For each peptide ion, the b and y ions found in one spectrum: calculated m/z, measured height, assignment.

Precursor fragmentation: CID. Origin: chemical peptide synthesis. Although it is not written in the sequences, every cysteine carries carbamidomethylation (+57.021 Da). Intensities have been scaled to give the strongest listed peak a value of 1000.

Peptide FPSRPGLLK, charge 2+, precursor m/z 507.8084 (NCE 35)
147.113:30 <y_1>, 244.634:10 <b_4++>
245.128:40 <b_2>, 260.197:70 <y_2>
378.214:40 <b_7++>, 385.748:70 <y_7++>
430.302:10 <y_4>, 434.274:1000 <y_8++>
488.262:160 <b_4>, 527.355:120 <y_5>
642.336:30 <b_6>, 683.456:30 <y_6>
755.420:180 <b_7>, 770.488:200 <y_7>
867.541:90 <y_8>, 868.504:410 <b_8>

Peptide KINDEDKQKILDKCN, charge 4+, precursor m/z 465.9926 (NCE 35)
293.091:40 <y_2>, 325.152:50 <y_5++>
340.183:20 <y_8+++>, 356.229:20 <b_3>
367.196:10 <b_9+++>, 381.694:80 <y_6++>
382.882:230 <y_9+++>, 404.891:90 <b_10+++>
421.186:1000 <y_3>, 442.586:50 <b_11+++>
471.256:70 <b_4>, 480.928:30 <b_12+++>
486.243:30 <b_8++>, 502.580:30 <y_12+++>
509.771:50 <y_8++>, 523.626:30 <b_13+++>
536.213:220 <y_4>, 540.595:270 <y_13+++>
550.291:150 <b_9++>, 573.819:80 <y_9++>
576.970:140 <b_14+++>, 578.289:360 <y_14+++>
600.299:110 <b_5>, 606.833:40 <b_10++>
631.332:70 <y_10++>, 649.297:240 <y_5>
695.853:20 <y_11++>, 715.326:50 <b_6>
720.888:20 <b_12++>, 753.367:40 <y_12++>
762.381:30 <y_6>, 810.388:20 <y_13++>
843.421:10 <b_7>, 971.479:10 <b_8>

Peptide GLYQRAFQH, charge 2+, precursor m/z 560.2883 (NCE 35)
284.135:30 <y_2>, 334.176:20 <b_3>
393.704:30 <y_6++>, 418.724:10 <b_7++>
431.204:70 <y_3>, 475.236:410 <y_7++>
482.754:20 <b_8++>, 502.241:60 <y_4>
531.778:40 <y_8++>, 618.336:90 <b_5>
658.342:90 <y_5>, 689.373:120 <b_6>
786.401:90 <y_6>, 836.441:330 <b_7>
949.464:90 <y_7>, 964.500:1000 <b_8>